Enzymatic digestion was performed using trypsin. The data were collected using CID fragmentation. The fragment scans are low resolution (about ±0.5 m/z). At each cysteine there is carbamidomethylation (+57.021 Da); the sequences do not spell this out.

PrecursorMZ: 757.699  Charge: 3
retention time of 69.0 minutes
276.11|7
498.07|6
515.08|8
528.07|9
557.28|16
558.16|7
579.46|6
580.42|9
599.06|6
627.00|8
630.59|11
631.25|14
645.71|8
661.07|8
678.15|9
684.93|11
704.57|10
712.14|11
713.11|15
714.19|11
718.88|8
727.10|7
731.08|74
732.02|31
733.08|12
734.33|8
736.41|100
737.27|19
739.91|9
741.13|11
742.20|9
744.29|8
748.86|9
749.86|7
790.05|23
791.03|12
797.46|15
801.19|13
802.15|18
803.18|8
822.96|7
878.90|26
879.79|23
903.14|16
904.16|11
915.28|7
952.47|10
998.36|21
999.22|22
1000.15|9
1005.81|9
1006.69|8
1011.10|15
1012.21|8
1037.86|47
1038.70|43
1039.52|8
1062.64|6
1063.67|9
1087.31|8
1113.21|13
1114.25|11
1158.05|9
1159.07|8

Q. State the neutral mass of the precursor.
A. The calculation (m/z − 1.00728) × 3 returns 2270.075 Da.

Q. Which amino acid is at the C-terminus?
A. K, lysine.

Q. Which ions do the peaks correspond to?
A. 276.11 y2 | 528.07 y4 | 627.00 y5 | 790.05 y6 | 903.14 y7 | 1113.21 y9 | 557.28 y9(2+) | 630.59 y10(2+) | 797.46 y13(2+) | 878.90 y14(2+) | 952.47 y15(2+) | 1037.86 y17(2+) | 1087.31 y18(2+) | 515.08 b5 | 678.15 b6 | 1011.10 b9 | 1158.05 b10 | 579.46 b10(2+) | 684.93 b12(2+) | 741.13 b13(2+) | 822.96 b14(2+) | 998.36 b17(2+) | 1062.64 b18(2+) | 999.22 y8-NH3 | 661.07 b6-NH3 | 731.08 b7-H2O | 732.02 b7-H2O+i | 791.03 y6+i | 904.16 y7+i | 1000.15 y8-NH3+i | 1012.21 b9+i | 1114.25 y9+i

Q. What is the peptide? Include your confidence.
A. PVGNFYAFDM(ox)PLLYVHDEK
ID confidence: 99%